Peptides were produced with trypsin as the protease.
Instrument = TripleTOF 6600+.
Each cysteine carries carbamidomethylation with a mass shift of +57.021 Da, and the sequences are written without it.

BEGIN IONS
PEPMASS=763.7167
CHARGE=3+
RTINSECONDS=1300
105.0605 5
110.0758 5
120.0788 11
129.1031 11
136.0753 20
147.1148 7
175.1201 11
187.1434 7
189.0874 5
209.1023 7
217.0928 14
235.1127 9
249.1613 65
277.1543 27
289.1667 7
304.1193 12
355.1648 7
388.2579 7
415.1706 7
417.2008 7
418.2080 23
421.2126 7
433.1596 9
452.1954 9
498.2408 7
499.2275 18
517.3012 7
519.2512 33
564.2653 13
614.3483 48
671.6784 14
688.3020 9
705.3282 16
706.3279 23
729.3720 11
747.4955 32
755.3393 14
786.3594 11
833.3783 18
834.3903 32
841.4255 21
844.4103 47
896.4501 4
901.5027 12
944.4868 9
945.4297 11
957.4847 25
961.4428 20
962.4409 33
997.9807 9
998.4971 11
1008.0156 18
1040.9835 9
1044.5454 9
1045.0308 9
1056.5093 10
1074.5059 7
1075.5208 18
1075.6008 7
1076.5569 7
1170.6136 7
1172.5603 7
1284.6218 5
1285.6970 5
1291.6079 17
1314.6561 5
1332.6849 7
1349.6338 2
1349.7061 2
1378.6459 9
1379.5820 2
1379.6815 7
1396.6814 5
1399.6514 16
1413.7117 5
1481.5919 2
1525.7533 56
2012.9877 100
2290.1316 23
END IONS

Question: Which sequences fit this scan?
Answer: LYPTYHTQLSQIDDPEQLK (almost certain)

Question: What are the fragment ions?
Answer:
m/z 2012.9877: y17
m/z 249.1613: a2
m/z 614.3483: y5
m/z 844.4103: y7
m/z 277.1543: b2
m/z 957.4847: y8
m/z 136.0753: Y immonium
m/z 499.2275: internal-PTYH
m/z 729.3720: y6
m/z 998.4971: y17-NH3++
m/z 129.1031: y1-H2O
m/z 997.9807: y17-H2O++
m/z 147.1148: y1
m/z 388.2579: y3
m/z 517.3012: y4
m/z 1172.5603: y10
m/z 1314.6561: b11-H2O
m/z 1396.6814: y12-NH3
m/z 1413.7117: y12
Probable second peptide in the scan: FSSEIQQWTENR (2+), giving y1 175.1201, y4 519.2512, b5 564.2653, y5 705.3282, y7 961.4428